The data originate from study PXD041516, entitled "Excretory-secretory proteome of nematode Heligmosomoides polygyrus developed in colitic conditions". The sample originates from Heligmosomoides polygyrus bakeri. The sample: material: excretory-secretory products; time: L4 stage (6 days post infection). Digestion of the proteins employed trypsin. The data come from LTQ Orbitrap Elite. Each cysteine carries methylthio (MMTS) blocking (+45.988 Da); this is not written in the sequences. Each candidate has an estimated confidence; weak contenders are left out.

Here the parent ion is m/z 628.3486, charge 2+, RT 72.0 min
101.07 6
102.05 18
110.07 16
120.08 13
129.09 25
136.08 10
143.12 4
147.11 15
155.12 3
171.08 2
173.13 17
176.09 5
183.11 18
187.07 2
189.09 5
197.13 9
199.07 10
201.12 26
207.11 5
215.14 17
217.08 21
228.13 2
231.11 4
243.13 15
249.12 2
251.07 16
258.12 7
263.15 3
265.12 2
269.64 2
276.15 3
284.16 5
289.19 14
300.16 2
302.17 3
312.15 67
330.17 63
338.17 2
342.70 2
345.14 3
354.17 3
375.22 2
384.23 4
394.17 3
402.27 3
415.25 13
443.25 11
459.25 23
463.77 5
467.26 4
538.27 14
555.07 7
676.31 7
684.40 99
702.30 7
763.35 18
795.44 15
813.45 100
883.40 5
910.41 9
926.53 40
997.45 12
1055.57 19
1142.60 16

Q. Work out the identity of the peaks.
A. 813.45 (y9), 684.40 (y8), 312.15 (b3-H2O), 330.17 (b3), 926.53 (y10), 201.12 (b2), 1055.57 (y11), 183.11 (b2-H2O), 102.05 (Imm-E), 173.13 (a2), 215.14 (EI-CO internal), 1142.60 (y12), 795.44 (y9-H2O), 243.13 (EI internal), 147.11 (y1), 289.19 (y3), 415.25 (a4), 443.25 (b4), 463.77 (y10^2), 402.27 (y4), 302.17 (a3), 342.70 (y8^2), 187.07 (EG internal)

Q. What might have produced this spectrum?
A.
- LSEIEGPAGLAAK, confident